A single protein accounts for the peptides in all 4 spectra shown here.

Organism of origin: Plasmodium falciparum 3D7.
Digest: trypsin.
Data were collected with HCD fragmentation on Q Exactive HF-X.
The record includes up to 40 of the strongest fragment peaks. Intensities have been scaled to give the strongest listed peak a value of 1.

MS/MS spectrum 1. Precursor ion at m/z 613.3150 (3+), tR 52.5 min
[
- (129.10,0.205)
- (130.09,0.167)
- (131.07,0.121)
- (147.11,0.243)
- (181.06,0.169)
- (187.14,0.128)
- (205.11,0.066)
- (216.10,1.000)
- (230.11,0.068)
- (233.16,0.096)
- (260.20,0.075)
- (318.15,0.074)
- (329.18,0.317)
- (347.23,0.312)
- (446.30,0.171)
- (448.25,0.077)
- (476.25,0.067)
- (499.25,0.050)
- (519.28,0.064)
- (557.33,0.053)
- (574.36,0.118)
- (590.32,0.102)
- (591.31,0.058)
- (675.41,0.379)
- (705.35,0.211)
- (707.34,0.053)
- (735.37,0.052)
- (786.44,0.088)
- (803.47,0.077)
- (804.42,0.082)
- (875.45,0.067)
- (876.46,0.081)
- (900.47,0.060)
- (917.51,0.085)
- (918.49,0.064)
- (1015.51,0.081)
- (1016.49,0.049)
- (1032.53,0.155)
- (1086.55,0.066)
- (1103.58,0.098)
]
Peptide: SQIFSTAADNQTQVSIK
Match confidence: 0.99
Next best: none found
Ion assignments: 129.10 is y1-H2O | 130.09 is y1-NH3 | 147.11 is y1 | 216.10 is b2 | 230.11 is internal-QT | 260.20 is y2 | 329.18 is b3 | 347.23 is y3 | 446.30 is y4 | 476.25 is b4 | 557.33 is y5-NH3 | 574.36 is y5 | 675.41 is y6 | 735.37 is b7 | 786.44 is y7-NH3 | 900.47 is y8-NH3 | 917.51 is y8 | 1015.51 is y9-NH3 | 1032.53 is y9 | 1086.55 is y10-NH3 | 1103.58 is y10
Likely co-fragmented peptide: TLKGETTTEAVDAATAEK, charge 3, m/z 612.65; its peaks: 448.25 is y4 | 519.28 is y5 | 590.32 is y6 | 705.35 is y7 | 804.42 is y8 | 875.45 is y9

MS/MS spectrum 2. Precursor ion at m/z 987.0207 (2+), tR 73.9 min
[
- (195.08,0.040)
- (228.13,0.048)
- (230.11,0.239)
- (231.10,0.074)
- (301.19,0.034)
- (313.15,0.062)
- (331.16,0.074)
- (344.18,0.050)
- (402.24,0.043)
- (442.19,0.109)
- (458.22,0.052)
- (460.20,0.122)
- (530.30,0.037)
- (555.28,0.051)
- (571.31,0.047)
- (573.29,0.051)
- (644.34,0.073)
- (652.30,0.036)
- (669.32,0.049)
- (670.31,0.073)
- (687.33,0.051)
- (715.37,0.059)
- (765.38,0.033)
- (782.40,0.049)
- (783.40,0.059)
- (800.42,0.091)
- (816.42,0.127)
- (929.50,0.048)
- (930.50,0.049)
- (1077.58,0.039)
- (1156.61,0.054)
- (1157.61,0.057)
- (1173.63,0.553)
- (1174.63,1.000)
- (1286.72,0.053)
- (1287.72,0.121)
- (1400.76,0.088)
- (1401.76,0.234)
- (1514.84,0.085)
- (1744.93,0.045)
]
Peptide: TQTEINLPFITANQTGPK
Match confidence: 0.99
Next best: none found
Ion assignments: 228.13 is internal-IN | 230.11 is b2 | 231.10 is internal-TE | 301.19 is y3 | 313.15 is b3-H2O | 331.16 is b3 | 344.18 is internal-TEI | 402.24 is y4 | 442.19 is b4-H2O | 458.22 is internal-TEIN | 460.20 is b4 | 530.30 is y5 | 555.28 is b5-H2O | 573.29 is b5 | 644.34 is y6 | 669.32 is b6-H2O | 670.31 is b6-NH3 | 687.33 is b6 | 715.37 is y7 | 782.40 is b7-H2O | 800.42 is b7 | 816.42 is y8 | 929.50 is y9 | 930.50 is y9+i | 1156.61 is y11-NH3 | 1157.61 is y11-NH3+i | 1173.63 is y11 | 1286.72 is y12 | 1400.76 is y13

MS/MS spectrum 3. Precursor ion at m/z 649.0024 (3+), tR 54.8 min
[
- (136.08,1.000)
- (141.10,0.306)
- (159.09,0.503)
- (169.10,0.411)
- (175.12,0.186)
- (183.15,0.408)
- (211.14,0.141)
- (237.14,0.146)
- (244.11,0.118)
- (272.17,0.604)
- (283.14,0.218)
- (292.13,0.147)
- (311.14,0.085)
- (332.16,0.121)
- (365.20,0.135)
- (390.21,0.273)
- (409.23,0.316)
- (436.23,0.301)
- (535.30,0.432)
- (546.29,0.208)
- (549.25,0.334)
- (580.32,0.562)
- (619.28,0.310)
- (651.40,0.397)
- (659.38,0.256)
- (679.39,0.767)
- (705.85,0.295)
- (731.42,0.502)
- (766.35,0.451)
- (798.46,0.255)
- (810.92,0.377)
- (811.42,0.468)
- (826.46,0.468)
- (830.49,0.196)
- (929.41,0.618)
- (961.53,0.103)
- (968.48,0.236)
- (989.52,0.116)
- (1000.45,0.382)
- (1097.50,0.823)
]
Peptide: VHQAVITVPAYFNDSQR
Match confidence: 0.99
Next best: none found
Ion assignments: 136.08 is imm. Y | 141.10 is internal-PA-CO | 169.10 is internal-PA | 175.12 is y1 | 237.14 is b2 | 283.14 is internal-YF-CO | 311.14 is internal-YF | 332.16 is internal-PAY | 365.20 is b3 | 390.21 is y3 | 436.23 is b4 | 535.30 is b5 | 549.25 is y9²⁺ | 619.28 is y5 | 705.85 is y12²⁺ | 731.42 is b7-H2O | 766.35 is y6 | 830.49 is b8-H2O | 929.41 is y7 | 1000.45 is y8 | 1097.50 is y9

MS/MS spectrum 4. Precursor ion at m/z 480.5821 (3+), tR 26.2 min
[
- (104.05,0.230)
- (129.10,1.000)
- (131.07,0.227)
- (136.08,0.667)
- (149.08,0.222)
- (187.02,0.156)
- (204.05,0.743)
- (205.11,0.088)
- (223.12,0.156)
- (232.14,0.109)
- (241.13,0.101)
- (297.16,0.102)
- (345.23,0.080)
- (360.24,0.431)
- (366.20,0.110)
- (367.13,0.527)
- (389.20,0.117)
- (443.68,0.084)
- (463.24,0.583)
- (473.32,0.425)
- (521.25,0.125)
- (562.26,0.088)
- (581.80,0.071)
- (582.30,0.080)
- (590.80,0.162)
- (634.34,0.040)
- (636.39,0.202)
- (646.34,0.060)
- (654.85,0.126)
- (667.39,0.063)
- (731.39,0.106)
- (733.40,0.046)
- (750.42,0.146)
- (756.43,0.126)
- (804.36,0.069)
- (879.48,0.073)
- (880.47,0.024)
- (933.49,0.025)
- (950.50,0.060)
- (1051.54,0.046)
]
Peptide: MKETAENYLGRK
Match confidence: 0.99
Next best: none found
Ion assignments: 104.05 is imm. M | 129.10 is y1-H2O | 136.08 is imm. Y | 360.24 is y3 | 473.32 is y4 | 581.80 is y10-H2O²⁺ | 582.30 is y10-NH3²⁺ | 590.80 is y10²⁺ | 636.39 is y5 | 646.34 is y11-NH3²⁺ | 654.85 is y11²⁺ | 733.40 is y6-NH3 | 750.42 is y6 | 804.36 is b7 | 879.48 is y7 | 933.49 is y8-NH3 | 950.50 is y8 | 1051.54 is y9

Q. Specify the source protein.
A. Heat shock protein 70 (PF3D7_1134000, Q8II24).

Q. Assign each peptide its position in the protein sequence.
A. MKETAENYLGRK (162-173), VHQAVITVPAYFNDSQR (174-190), TQTEINLPFITANQTGPK (311-328), SQIFSTAADNQTQVSIK (457-473).

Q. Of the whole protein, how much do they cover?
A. 10% coverage, from 64 of 663 residues.